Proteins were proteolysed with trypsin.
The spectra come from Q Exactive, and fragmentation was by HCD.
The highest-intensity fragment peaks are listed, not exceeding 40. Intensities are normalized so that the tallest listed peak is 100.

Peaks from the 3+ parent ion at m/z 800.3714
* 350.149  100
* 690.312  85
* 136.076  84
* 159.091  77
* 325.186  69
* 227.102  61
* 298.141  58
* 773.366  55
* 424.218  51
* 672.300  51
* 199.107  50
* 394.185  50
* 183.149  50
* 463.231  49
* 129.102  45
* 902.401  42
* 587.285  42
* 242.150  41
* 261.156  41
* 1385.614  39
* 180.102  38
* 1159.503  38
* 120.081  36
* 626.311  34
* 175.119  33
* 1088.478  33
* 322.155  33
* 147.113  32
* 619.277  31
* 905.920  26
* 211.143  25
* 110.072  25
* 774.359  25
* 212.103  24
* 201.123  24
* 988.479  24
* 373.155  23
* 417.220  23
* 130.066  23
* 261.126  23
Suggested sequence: IM[Oxidation]GSVGEPINPEAWEWYYNK
Conf.: confident
Modified residues: oxidation on M2
Molecular formula: C111H155N25O33S
Backbone bonds with an ion: 10 of 19
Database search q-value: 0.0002
Measured neutral mass: 2398.092 Da
Order not fixed by the main ion series: I1-M2, G3-E7, P8-N10, P11-A13
Annotation:
* 350.149  100 = int. WY
* 690.312  85 = b7
* 136.076  84 = imm Y
* 159.091  77 = imm W
* 325.186  69 = int. PIN
* 227.102  61 = int. EP
* 298.141  58 = int. PEA
* 773.366  55 = y5
* 424.218  51 = y3
* 672.300  51 = b7-H2O
* 199.107  50 = int. EP-CO
* 394.185  50 = ?
* 183.149  50 = int. PI-CO
* 463.231  49 = ?
* 129.102  45 = y1-H2O
* 902.401  42 = y6
* 587.285  42 = y4
* 242.150  41 = ?
* 261.156  41 = y2
* 1385.614  39 = y10
* 180.102  38 = ?
* 1159.503  38 = ?
* 120.081  36 = ?
* 626.311  34 = b7-CH4SO
* 175.119  33 = ?
* 1088.478  33 = y7
* 322.155  33 = int. WY-CO
* 147.113  32 = y1
* 619.277  31 = ?
* 905.920  26 = ?
* 211.143  25 = int. PI
* 110.072  25 = ?
* 774.359  25 = ?
* 212.103  24 = int. NP
* 201.123  24 = ?
* 988.479  24 = ?
* 373.155  23 = ?
* 417.220  23 = ?
* 130.066  23 = ?
* 261.126  23 = b2